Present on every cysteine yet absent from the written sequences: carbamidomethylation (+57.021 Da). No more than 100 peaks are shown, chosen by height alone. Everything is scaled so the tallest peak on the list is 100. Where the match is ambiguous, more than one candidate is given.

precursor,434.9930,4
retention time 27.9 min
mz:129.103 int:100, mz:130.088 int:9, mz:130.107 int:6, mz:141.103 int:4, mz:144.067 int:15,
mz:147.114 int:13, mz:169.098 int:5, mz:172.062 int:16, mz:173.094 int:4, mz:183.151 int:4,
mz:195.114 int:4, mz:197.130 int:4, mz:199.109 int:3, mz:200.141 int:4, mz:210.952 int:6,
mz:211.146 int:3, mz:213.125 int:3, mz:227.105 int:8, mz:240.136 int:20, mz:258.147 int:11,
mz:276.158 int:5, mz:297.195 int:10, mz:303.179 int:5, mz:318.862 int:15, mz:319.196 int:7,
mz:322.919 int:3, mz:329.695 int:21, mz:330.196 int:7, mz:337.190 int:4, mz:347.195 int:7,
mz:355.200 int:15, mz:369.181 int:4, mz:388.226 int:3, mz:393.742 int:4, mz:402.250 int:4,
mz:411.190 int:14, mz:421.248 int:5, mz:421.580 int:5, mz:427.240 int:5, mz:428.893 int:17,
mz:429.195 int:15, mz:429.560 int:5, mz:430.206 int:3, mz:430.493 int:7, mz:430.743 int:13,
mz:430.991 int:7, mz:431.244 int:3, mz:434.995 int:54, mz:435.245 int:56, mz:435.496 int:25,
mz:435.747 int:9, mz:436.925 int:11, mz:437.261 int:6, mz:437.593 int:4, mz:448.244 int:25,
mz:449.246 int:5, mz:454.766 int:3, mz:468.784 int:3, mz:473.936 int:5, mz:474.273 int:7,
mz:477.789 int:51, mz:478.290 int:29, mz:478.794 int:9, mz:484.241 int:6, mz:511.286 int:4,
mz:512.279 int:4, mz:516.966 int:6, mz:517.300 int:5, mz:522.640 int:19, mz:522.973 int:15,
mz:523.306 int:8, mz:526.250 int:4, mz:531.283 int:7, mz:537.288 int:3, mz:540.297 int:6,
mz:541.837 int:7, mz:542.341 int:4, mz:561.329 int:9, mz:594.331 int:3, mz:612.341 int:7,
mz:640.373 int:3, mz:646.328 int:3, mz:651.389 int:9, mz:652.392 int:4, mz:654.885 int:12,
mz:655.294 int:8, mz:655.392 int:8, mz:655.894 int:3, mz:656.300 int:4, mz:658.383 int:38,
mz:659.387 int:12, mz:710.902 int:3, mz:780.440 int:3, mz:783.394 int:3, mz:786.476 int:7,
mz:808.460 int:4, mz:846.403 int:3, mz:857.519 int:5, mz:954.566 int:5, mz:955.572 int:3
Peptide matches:
1. [Acetyl]-EKEPEKPAKPLTAEK, 99%
Modifications: acetylation on the N-terminus | Elemental formula: C77H129N19O26 | Theoretical neutral mass: 1735.9356 Da | Precursor error: +4.2 ppm | Cleavages seen: 13 of 14 | Protein: Stromal membrane-associated protein 1 (SMAP1, Q8IYB5) | Position in protein: 178-192 | Taxon: Homo sapiens | Measured neutral mass: 1735.943 Da | Stretches of unproven order: K2-E3
Ion assignments:
y1-H2O	129.103
y1-NH3	130.088
y1-H2O isotope	130.107
int. PA-CO	141.103
a1	144.067
y1	147.114
int. PA	169.098
b1	172.062
int. TA	173.094
int. PL-CO	183.151
int. EP-CO	199.109
int. AK	200.141
int. PL	211.146
int. EP	227.105
y2-H2O	258.147
y2	276.158
int. KPA	297.195
y9+++	318.862
y9+++ isotope	319.196
y6++	329.695
y6++ isotope	330.196
int. KEP-H2O	337.190
y3	347.195
int. KEP	355.200
y7++	393.742
b3-H2O	411.190
parent-H2O++++	430.493
parent-NH3++++	430.743
parent-NH3++++ isotope	430.991
parent-NH3++++ 2nd isotope	431.244
parent++++	434.995
parent++++ isotope	435.245
parent++++ 2nd isotope	435.496
parent++++ 3rd isotope	435.747
y12+++	436.925
y12+++ isotope	437.261
y12+++ 2nd isotope	437.593
y4	448.244
y4 isotope	449.246
y9-H2O++	468.784
y9++	477.789
y9++ isotope	478.290
y9++ 2nd isotope	478.794
int. KEPE	484.241
int. PLTAE	512.279
y14+++	522.640
y14+++ isotope	522.973
y14+++ 2nd isotope	523.306
b4	526.250
b9++	540.297
y10++	541.837
y10++ isotope	542.341
y5	561.329
y6-H2O	640.373
int. PEKPAK	651.389
int. PEKPAK isotope	652.392
y12++	654.885
b5	655.294
y12++ isotope	655.392
y12++ 2nd isotope	655.894
b5 isotope	656.300
y6	658.383
y6 isotope	659.387
b6	783.394
y7	786.476
y8	857.519
y9	954.566
y9 isotope	955.572

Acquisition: The biological material was derived from Homo sapiens. Protein cleavage by trypsin. Fragmentation: HCD.